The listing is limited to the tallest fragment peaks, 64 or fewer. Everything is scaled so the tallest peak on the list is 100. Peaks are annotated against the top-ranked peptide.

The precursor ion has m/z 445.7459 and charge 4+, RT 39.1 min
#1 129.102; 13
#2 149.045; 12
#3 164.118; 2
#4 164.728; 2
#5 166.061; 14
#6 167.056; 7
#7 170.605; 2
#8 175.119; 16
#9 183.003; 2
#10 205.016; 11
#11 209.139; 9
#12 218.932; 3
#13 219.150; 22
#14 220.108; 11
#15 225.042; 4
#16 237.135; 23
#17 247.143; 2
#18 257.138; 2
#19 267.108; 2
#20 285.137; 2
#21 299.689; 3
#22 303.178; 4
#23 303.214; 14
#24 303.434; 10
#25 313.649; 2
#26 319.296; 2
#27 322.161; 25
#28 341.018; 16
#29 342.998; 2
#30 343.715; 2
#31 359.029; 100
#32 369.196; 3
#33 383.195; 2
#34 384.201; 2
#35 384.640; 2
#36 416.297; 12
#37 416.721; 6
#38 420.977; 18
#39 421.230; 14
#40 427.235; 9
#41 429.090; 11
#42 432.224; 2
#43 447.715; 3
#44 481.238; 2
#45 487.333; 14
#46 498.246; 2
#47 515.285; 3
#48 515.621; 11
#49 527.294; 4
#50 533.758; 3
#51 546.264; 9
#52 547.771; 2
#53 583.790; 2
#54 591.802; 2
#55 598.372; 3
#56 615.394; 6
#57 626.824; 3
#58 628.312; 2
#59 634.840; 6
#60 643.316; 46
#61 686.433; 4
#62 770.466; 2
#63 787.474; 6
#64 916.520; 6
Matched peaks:
b2	237.135
y14⁴⁺	420.977
y1	175.119
y14⁴⁺ isotope	421.230
y4	487.333
y2	303.214
y3	416.297
a2	209.139
y11²⁺	634.840
y7	787.474
y5	615.394
y8	916.520
y9²⁺	527.294
y6	686.433
y13³⁺	515.285
y5-NH3²⁺	299.689
y5-NH3	598.372
b3	384.201
b9²⁺	547.771
y6²⁺	343.715
Plausible peptides:
  VHFKNTHETAQAIKR, probability 0.99
Calculated mass: 1778.9540 Da
Error: +0.3 ppm
Protein: Large ribosomal subunit protein uL22 (Dvir\GJ16610, B4M6M3)
Position in protein: 24-38
Organism: Drosophila virilis
Measured neutral mass: 1778.954 Da

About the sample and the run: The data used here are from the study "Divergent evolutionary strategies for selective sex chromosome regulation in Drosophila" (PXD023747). Biological source: Drosophila virilis. Conditions of this sample: treatment: FLAG-only control pull-down; extract: anti-FLAG affinity purification, on-bead tryptic digest. The proteins were cleaved with trypsin. Instrument and fragmentation method: Q Exactive HF, HCD.